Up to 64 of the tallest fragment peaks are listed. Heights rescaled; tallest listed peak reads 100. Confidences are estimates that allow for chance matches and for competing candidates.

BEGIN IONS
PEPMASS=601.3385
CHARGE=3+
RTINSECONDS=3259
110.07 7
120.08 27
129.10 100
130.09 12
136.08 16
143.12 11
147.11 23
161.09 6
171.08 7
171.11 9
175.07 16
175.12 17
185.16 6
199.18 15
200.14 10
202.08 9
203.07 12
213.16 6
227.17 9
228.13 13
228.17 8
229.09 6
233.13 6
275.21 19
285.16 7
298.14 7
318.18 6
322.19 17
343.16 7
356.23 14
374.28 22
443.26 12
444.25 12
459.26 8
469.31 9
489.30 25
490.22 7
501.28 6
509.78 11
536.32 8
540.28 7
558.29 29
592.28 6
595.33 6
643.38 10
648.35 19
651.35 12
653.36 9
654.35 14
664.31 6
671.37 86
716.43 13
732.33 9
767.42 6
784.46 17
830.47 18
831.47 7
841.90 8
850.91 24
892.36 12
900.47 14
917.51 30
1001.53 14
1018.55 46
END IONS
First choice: DSLKNILTSNNIDVKK [0.99]
Mods: none; Calculated monoisotopic mass: 1800.9945 Da; Precursor mass error: -0.5 ppm; Protein: Apolipoprotein D (APOD, P05090); Measured neutral mass: 1800.994 Da
Ions assigned: 129.10 = y1-H2O | 671.37 = b6 | 1018.55 = y9 | 917.51 = y8 | 558.29 = b5 | 489.30 = y4 | 147.11 = y1 | 374.28 = y3 | 648.35 = b12-H2O++ | 275.21 = y2 | 830.47 = y7 | 784.46 = b7 | 175.07 = a2 | 199.18 = internal IL-CO | 356.23 = internal LKN | 900.47 = y8-NH3 | 1001.53 = y9-NH3 | 654.35 = b6-NH3 | 716.43 = y6 | 228.13 = internal NI | 444.25 = b4 | 443.26 = b8++ | 130.09 = y1-NH3 | 203.07 = b2 | 509.78 = y9++ | 643.38 = a6 | 200.14 = internal NI-CO | 227.17 = internal IL | 653.36 = b6-H2O | 469.31 = internal LKNI | 202.08 = internal SN | 228.17 = internal VK | 459.26 = y8++ | 298.14 = b3-H2O | 540.28 = b5-H2O | 343.16 = internal NID | 767.42 = b7-NH3 | 595.33 = precursor-H2O+++ | 229.09 = internal NN

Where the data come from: The material is from Homo sapiens. Experimental condition: material: urine; clinical group: healthy; extract: protein fraction (ultrafiltration retentate, digested); fraction: fraction 6; method: LC-MS/MS, Q Exactive. Ions fragmented via HCD.